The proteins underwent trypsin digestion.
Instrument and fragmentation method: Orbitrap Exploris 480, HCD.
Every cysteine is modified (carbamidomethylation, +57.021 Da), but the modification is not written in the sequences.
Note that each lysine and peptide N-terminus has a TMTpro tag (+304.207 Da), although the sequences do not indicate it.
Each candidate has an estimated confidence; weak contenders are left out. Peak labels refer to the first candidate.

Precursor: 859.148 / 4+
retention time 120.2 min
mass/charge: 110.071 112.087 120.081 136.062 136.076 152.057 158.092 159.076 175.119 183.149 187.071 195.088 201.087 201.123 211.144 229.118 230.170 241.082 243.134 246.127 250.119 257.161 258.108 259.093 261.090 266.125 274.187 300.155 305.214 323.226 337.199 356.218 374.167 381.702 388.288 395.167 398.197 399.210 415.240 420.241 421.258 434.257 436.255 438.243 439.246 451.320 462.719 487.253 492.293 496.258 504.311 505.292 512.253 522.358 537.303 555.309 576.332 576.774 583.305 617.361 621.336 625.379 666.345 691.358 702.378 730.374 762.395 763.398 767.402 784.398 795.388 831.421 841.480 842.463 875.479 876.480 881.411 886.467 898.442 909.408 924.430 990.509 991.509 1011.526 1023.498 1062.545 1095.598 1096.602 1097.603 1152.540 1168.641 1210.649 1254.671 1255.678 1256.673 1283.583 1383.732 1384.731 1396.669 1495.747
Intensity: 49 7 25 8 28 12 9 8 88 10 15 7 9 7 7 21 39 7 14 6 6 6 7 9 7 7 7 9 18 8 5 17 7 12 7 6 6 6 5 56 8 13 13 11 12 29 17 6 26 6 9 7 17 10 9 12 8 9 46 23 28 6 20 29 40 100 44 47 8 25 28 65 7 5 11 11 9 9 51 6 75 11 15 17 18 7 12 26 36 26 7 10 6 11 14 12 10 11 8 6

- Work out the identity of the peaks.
  y1 +R 175.119, y2 +V 274.187, y3 +F 421.258, y4 +A 492.293, y5 +E 621.336, y6 +Y 784.398, y7 +N 898.442, y8 +I 1011.526, b1 +M 436.255, b2 +T 537.303, b3 +E 666.345, b4 +E 795.388, b5 +E 924.430, b6 +V 1023.498, b7 +E 1152.540, b8 +M 1283.583, b9 +L 1396.669, b10 +V 1495.747, y1-NH3 158.092, y2-NH3 257.161, y7-NH3 881.411, AGH internal 266.125, AGHE internal 395.167, MLVA internal 415.240, imm H 110.071, imm R-NH3 112.087, imm F 120.081, imm Y 136.076, tag ion 305.214

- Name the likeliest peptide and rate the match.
  - MTEEEVEMLVAGHEDSNGCINYEAFVR: 99%
Probable second peptide in the scan: EAADAIDAEGASAPLMELLHSR (3+, m/z 857.78): y3 399.210, b2 505.292, b3 576.332, y5 625.379, b4 691.358, b5 762.395, b6 875.479, b7 990.509, y9 1095.598